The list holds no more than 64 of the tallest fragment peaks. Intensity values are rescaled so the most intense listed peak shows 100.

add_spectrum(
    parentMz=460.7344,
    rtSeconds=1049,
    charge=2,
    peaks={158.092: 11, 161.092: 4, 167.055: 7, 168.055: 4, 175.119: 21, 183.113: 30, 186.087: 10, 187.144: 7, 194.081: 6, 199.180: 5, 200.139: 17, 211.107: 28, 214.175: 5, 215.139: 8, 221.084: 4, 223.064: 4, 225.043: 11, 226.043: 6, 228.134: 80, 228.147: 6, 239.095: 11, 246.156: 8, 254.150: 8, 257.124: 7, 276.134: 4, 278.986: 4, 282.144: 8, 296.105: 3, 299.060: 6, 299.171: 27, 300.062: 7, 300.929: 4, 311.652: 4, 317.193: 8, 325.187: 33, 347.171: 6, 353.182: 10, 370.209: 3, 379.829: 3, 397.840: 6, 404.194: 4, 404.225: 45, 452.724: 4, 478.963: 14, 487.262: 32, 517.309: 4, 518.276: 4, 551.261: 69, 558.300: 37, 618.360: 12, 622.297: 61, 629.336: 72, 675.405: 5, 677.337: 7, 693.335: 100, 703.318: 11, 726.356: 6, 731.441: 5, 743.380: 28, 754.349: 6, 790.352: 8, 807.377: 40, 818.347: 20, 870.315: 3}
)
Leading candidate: LNAAM[Oxidation]SAAR
Probability: 99%
Could also be: -
Modifications: oxidation on M5; Theoretical neutral mass: 919.4546 Da; Matched intensity: 72%; Precursor neutral mass: 919.454 Da
Annotated peaks: y1-NH3 158.092, y1 175.119, int(NA) 186.087, a2 200.139, b2-NH3 211.107, b2 228.134, y2-H2O 228.147, y2 246.156, int(NAA) 257.124, y5²⁺ 276.134, b3-NH3 282.144, b3 299.171, y6²⁺ 311.652, y3 317.193, y7²⁺ 347.171, b4-NH3 353.182, b4 370.209, y8²⁺ 404.194, y4 404.225, y5-CH4SO 487.262, y5 551.261, y6-CH4SO 558.300, y6 622.297, y7-CH4SO 629.336, y7 693.335, y8-CH4SO 743.380, y8-NH3 790.352, y8 807.377

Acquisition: Sample details: organism: Botrytis cinerea; strain: B05.10; material: mycelium; genotype: wild type; medium: YEPD; extract: anti-lactyllysine enriched tryptic peptides. Peptides were generated by digestion with trypsin. The instrument was Q Exactive HF, and the fragmentation method was HCD.